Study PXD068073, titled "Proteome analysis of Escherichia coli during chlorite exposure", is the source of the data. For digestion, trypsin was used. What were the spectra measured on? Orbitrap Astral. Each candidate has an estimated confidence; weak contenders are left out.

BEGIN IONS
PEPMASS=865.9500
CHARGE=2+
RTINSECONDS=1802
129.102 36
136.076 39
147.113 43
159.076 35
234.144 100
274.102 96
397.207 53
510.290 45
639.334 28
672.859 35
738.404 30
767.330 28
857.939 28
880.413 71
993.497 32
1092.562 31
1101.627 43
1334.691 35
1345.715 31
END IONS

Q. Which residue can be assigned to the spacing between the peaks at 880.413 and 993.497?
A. The distance between the peaks is 113.084, which fits the residue mass of leucine or isoleucine (L/I), 113.084.

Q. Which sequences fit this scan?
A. SADINEHLIVELYSK, probability 0.99

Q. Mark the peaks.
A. 234.144 -> y2, 274.102 -> b3, 880.413 -> b8, 397.207 -> y3, 510.290 -> y4, 1101.627 -> y9, 147.113 -> y1, 136.076 -> imm Y, 129.102 -> y1-18, 1334.691 -> b12, 672.859 -> y11^2, 159.076 -> b2, 993.497 -> b9, 1092.562 -> b10, 738.404 -> y6, 639.334 -> y5, 767.330 -> b7

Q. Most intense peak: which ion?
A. The ion at m/z 234.144 is y2, corresponding to the last 2 residues (SK), charge 1+.